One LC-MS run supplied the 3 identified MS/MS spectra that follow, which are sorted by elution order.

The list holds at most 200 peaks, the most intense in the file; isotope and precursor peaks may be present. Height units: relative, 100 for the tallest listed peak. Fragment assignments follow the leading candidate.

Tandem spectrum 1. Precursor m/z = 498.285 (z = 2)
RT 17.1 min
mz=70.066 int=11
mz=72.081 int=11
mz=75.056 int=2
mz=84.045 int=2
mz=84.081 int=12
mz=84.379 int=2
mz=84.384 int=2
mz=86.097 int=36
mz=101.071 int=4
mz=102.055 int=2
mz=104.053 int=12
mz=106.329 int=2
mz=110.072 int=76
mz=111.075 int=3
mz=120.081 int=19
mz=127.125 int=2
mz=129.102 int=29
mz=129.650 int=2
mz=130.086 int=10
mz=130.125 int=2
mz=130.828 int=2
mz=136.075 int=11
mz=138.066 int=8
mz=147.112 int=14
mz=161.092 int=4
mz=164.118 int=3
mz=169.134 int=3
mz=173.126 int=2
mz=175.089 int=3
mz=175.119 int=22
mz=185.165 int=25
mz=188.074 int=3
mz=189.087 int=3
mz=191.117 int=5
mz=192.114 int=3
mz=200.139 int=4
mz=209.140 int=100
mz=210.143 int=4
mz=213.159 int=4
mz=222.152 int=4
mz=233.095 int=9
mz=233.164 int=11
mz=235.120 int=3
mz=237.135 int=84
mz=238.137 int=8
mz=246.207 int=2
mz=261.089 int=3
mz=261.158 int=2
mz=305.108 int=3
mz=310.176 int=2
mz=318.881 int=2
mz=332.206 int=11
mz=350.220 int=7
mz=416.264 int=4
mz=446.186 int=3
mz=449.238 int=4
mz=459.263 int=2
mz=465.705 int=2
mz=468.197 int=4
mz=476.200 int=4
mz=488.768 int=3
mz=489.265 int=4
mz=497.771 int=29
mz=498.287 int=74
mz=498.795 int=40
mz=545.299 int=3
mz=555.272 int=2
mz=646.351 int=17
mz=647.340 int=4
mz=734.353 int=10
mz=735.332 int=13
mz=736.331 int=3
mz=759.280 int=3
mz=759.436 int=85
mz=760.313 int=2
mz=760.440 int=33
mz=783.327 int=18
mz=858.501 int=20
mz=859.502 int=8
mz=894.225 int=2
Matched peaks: y1 = 175.119 | y3 = 416.264 | y4 = 545.299 | y5 = 646.351 | y6 = 759.436 | y7 = 858.501 | b2 = 237.135 | b3 = 350.220 | b3-H2O = 332.206 | a2 = 209.140 | precursor 2+ = 498.287 | VI-CO internal = 185.165 | VI internal = 213.159 | immonium V = 72.081 | immonium E-H2O = 84.045 | immonium L/I = 86.097 | immonium Q = 101.071 | immonium E = 102.055 | immonium H = 110.072 | immonium H iso1 = 111.075 | a2 iso1 = 210.143 | b2 iso1 = 238.137 | y6 iso1 = 760.440 | y7 iso1 = 859.502
Candidate: HVITEIQR
How sure: confident
Bond coverage: 6 of 7
From protein: Galactokinase (PSYICH_LOCUS10399, A0A9P0GC15)
Position in protein: 286-293

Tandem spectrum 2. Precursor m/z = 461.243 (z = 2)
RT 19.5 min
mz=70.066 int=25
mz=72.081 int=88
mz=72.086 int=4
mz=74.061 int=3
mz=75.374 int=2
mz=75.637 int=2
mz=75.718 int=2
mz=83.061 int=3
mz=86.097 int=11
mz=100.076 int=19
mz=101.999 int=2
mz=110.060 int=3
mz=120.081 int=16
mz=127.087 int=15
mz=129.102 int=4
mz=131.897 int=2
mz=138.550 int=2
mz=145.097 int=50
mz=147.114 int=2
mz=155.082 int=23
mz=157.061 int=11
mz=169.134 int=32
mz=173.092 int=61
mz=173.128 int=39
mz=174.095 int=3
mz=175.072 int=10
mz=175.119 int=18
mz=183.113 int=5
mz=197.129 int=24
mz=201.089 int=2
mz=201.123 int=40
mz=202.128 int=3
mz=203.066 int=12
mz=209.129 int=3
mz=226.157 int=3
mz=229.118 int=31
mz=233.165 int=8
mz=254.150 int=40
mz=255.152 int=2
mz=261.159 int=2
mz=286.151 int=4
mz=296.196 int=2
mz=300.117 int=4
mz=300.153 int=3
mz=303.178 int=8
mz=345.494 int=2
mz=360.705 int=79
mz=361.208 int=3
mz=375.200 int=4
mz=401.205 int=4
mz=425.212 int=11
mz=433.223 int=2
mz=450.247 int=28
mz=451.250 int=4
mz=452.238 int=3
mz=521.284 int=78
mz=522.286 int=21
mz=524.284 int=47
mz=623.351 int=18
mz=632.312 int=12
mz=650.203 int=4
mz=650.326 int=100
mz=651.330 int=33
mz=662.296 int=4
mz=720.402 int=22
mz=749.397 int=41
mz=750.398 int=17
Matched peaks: y1 = 175.119 | y2 = 303.178 | y3 = 450.247 | y4 = 521.284 | y5 = 650.326 | y6 = 749.397 | y6 2+ = 375.200 | b2 = 173.092 | b4 = 401.205 | y2-NH3 = 286.151 | y3-NH3 = 433.223 | y5-H2O = 632.312 | b2-H2O = 155.082 | b3-H2O = 254.150 | a2 = 145.097 | precursor-H2O 2+ = 452.238 | TV-CO internal = 173.128 | TV-H2O internal = 183.113 | EA internal = 201.089 | TV internal = 201.123 | VE internal = 229.118 | VEA internal = 300.153 | immonium V = 72.081 | immonium T = 74.061 | immonium F = 120.081 | b2 iso1 = 174.095 | TV internal iso1 = 202.128 | b3-H2O iso1 = 255.152 | y3 iso1 = 451.250 | y4 iso1 = 522.286 | y5 iso1 = 651.330 | y6 iso1 = 750.398
Candidate: ATVEAFQR
How sure: confident
Bond coverage: 6 of 7
From protein: Fructose-bisphosphate aldolase (PSYICH_LOCUS3347, A0A9P0G9X2)
Position in protein: 252-259
Looks chimeric with: SDPVVSYR, charge 2, m/z 461.73; its peaks: b2 = 203.066 | b3 = 300.117 | y3 = 425.212 | y4 = 524.284 | y5 = 623.351 | y6 = 720.402

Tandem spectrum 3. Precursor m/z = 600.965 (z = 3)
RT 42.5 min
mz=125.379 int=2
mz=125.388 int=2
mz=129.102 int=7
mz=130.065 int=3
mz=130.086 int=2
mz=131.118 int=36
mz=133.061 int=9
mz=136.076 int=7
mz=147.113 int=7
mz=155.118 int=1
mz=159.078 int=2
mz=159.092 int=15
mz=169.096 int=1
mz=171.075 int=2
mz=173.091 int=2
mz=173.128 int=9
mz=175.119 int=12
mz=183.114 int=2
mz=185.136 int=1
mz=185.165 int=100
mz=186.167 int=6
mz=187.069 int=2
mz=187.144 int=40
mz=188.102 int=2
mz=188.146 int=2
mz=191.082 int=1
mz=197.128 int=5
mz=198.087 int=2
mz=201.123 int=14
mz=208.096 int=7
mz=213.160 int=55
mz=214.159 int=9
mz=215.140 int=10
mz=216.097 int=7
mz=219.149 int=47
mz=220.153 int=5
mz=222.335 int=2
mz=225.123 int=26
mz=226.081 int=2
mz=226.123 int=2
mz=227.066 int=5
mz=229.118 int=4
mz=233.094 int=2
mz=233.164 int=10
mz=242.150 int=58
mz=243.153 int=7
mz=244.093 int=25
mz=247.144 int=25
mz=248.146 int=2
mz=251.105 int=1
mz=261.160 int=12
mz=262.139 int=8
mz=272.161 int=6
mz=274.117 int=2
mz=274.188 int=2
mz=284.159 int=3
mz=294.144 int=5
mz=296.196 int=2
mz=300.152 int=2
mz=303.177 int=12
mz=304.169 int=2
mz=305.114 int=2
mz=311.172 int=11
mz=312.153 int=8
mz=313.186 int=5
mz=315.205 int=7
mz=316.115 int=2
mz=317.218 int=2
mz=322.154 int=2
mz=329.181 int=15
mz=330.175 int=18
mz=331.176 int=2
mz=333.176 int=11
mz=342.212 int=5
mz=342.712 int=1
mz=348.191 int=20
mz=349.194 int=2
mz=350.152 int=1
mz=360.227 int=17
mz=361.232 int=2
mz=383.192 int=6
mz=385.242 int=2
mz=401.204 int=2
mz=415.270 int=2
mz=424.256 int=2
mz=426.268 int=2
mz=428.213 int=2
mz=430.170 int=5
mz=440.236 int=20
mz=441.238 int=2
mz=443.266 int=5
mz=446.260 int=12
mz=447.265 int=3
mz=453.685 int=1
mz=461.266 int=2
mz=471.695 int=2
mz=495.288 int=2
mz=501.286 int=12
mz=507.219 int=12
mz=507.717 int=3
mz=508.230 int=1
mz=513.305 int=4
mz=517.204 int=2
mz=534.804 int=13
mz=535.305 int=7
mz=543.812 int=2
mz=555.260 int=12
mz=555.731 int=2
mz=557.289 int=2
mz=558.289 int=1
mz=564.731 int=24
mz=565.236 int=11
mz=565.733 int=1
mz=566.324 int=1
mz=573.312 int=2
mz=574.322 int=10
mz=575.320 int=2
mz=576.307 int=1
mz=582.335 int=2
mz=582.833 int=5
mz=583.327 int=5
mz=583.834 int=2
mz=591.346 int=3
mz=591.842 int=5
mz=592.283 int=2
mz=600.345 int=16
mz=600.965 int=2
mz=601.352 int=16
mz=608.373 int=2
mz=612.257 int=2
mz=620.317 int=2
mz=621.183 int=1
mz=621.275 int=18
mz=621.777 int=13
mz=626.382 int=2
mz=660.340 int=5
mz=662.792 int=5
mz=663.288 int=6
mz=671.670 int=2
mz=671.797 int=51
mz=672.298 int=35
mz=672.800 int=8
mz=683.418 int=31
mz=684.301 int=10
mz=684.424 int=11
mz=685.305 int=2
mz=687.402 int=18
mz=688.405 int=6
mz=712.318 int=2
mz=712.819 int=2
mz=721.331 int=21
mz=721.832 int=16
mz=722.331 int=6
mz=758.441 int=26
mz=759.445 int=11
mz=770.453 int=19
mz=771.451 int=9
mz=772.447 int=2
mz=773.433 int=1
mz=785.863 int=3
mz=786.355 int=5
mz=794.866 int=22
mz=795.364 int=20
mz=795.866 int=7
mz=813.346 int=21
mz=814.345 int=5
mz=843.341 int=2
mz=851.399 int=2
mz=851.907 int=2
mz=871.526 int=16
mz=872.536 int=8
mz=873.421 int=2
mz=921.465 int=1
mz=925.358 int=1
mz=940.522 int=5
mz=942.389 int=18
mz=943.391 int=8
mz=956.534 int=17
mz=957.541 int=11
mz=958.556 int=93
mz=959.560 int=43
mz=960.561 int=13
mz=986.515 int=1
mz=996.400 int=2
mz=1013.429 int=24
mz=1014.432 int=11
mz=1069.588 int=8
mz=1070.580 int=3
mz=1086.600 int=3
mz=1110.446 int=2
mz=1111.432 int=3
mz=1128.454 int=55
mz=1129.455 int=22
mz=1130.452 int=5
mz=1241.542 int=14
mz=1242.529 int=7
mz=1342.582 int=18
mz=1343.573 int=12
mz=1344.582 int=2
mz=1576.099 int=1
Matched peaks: y1 = 175.119 | y2 = 303.177 | y3 = 440.236 | y4 = 555.260 | y5 = 684.301 | y6 = 813.346 | y7 = 942.389 | y7 2+ = 471.695 | y8 = 1013.429 | y8 2+ = 507.219 | y9 = 1128.454 | y9 2+ = 564.731 | y10 = 1241.542 | y10 2+ = 621.275 | y11 = 1342.582 | y11 2+ = 671.797 | y12 2+ = 721.331 | y13 2+ = 794.866 | y14 2+ = 851.399 | b2 = 213.160 | b3 = 360.227 | y7-NH3 = 925.358 | y8-NH3 = 996.400 | y9-H2O = 1110.446 | y9-NH3 = 1111.432 | y9-H2O 2+ = 555.731 | y11-H2O 2+ = 662.792 | y11-NH3 2+ = 663.288 | y12-H2O 2+ = 712.318 | y12-NH3 2+ = 712.819 | y13-H2O 2+ = 785.863 | y13-NH3 2+ = 786.355 | a2 = 185.165 | precursor 3+ = 600.965 | VT-CO internal = 173.128 | VT-H2O internal = 183.114 | TI-CO internal = 187.144 | TI-H2O internal = 197.128 | VT internal = 201.123 | TI internal = 215.140 | FV-CO internal = 219.149 | ID internal = 229.118 | LF-CO internal = 233.164 | FV internal = 247.144 | LF internal = 261.160 | DAE internal = 316.115 | FVT internal = 348.191 | TIDA internal = 401.204 | a2 iso1 = 186.167 | TI-CO internal iso1 = 188.146 | FV-CO internal iso1 = 220.153 | FV internal iso1 = 248.146 | FVT internal iso1 = 349.194 | b3 iso1 = 361.232 | y3 iso1 = 441.238 | y8 2+ iso1 = 507.717 | y9 2+ iso1 = 565.236 | y9 2+ iso2 = 565.733 | y10 2+ iso1 = 621.777 | y11 2+ iso1 = 672.298 | y11 2+ iso2 = 672.800 | y5 iso1 = 685.305 | y12 2+ iso1 = 721.832 | y12 2+ iso2 = 722.331 | y13 2+ iso1 = 795.364 | y13 2+ iso2 = 795.866 | y6 iso1 = 814.345 | y14 2+ iso1 = 851.907 | y7 iso1 = 943.391 | y8 iso1 = 1014.432 | y9 iso1 = 1129.455 | y9 iso2 = 1130.452
Candidate: VLFVTIDAEEEDHQR
How sure: confident
Bond coverage: 14 of 14
From protein: Protein disulfide-isomerase (PSYICH_LOCUS9341, A0A9P0GF67)
Position in protein: 287-301

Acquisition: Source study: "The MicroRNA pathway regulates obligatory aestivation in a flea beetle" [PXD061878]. Species of origin: Psylliodes chrysocephalus. Conditions of this sample: material: whole body, adult females (pool of 4). enzyme=trypsin. The measurements used Q Exactive as the mass spectrometer and HCD for fragmentation.